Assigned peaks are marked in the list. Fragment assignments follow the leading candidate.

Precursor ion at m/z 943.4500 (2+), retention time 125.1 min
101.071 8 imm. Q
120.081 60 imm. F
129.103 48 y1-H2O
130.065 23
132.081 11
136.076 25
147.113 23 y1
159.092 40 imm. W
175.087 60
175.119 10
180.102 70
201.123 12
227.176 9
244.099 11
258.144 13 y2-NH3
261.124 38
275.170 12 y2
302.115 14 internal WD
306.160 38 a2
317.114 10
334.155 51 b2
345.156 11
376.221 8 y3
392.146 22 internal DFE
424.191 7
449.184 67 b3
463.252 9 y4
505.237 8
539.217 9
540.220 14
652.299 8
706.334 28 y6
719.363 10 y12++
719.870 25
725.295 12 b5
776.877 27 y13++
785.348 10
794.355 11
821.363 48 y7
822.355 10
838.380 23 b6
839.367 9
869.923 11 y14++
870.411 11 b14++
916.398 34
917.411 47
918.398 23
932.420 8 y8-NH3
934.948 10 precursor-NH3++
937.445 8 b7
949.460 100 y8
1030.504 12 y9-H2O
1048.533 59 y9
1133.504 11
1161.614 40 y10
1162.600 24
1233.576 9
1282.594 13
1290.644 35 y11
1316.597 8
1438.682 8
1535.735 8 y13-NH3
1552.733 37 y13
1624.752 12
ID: FWDFELVKDENSTQK, 99%
Modifications: none; Elemental formula: C86H124N20O28; Precursor error: -2.1 ppm; Protein match: WD repeat-containing protein 3 (WDR3, Q9UNX4); Species: Homo sapiens

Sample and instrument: The biological source of the sample is Homo sapiens. Sample conditions: material: cell line. Proteolysis was carried out with trypsin. The technique used to fragment the peptides was HCD.